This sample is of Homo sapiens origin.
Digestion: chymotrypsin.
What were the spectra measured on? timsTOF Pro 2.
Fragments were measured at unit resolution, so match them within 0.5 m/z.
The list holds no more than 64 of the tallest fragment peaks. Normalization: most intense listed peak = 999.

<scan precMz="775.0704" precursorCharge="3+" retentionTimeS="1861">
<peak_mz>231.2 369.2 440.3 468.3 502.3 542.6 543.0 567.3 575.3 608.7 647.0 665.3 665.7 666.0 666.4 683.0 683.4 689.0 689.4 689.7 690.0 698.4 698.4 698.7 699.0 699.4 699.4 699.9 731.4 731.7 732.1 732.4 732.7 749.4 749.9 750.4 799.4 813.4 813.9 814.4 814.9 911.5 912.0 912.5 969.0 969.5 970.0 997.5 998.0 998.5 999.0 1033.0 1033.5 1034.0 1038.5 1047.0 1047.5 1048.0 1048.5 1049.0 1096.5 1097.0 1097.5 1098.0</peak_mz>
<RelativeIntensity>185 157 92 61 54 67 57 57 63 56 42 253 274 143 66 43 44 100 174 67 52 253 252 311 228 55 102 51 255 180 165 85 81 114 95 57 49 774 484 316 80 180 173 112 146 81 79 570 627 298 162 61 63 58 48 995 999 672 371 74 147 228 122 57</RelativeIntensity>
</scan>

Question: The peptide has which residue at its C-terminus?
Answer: That is leucine or isoleucine (L/I).

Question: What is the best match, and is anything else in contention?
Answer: LGNRDYIDHVSQVQPVDGVVL (near certain)

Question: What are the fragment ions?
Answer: 231.2 y2+, 369.2 y4-H2O+, 502.3 y5+, 665.7 b18+++, 689.4 y13++, 698.4 y7+, 731.7 b20+++ or y20-H2O+++, 749.4 b13++, 813.4 b14++, 911.5 b16++, 969.0 b17++, 998.0 b18++, 1047.5 b19++, 1096.5 b20++ or y20-H2O++